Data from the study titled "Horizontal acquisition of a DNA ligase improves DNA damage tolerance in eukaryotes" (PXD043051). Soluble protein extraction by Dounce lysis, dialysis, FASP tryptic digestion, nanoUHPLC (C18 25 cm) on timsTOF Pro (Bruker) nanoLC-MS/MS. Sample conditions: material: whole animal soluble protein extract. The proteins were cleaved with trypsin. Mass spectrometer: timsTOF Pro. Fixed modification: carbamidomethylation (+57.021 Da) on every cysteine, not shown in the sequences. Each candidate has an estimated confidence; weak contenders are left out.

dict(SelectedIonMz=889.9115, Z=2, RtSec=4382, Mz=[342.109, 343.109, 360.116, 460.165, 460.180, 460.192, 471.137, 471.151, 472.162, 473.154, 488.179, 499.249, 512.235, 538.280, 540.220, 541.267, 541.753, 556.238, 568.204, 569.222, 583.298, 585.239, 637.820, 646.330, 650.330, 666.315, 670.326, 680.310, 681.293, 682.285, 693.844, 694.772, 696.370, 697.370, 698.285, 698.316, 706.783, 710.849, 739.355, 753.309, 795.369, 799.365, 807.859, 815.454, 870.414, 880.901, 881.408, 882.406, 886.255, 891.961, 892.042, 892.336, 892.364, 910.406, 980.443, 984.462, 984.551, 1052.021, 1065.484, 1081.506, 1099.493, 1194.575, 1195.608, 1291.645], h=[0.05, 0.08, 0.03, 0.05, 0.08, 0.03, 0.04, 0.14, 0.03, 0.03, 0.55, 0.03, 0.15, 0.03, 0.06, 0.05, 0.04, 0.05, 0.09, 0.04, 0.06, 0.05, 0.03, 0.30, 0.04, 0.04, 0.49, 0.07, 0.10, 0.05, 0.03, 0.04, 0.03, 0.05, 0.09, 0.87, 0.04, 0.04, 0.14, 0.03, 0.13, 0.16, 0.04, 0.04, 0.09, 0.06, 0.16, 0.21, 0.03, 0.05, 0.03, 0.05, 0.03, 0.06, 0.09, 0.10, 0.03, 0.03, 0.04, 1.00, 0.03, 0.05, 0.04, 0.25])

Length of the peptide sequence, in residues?
Number of residues: 16.

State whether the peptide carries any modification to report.
Yes, the peptide bears deamidation on N2.

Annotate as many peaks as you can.
342.109 b3-NH3, 460.180 a4, 471.151 b4-NH3, 488.179 b4, 541.267 y10 2+, 556.238 internal-PNAESG, 568.204 b5-NH3, 583.298 y5, 585.239 b5, 637.820 y12-NH3 2+, 646.330 y12 2+, 670.326 y6, 680.310 b6-H2O, 681.293 b6-NH3, 698.316 b6, 710.849 y13 2+, 739.355 y14 2+, 795.369 b7, 799.365 y7, 870.414 y8, 880.901 parent-H2O 2+, 881.408 parent-NH3 2+, 980.443 b9, 984.462 y9, 1081.506 y10, 1194.575 y11, 1291.645 y12

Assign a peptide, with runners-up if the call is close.
1) WN[Deamidated]GEPIPNAESGFFGR [0.95]

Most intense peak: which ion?
The signal at m/z 1081.506 corresponds to y10, namely the last 10 residues (PNAESGFFGR), charge 1+.

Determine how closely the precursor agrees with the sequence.
Error +1.4 ppm vs. calculated m/z 889.9103.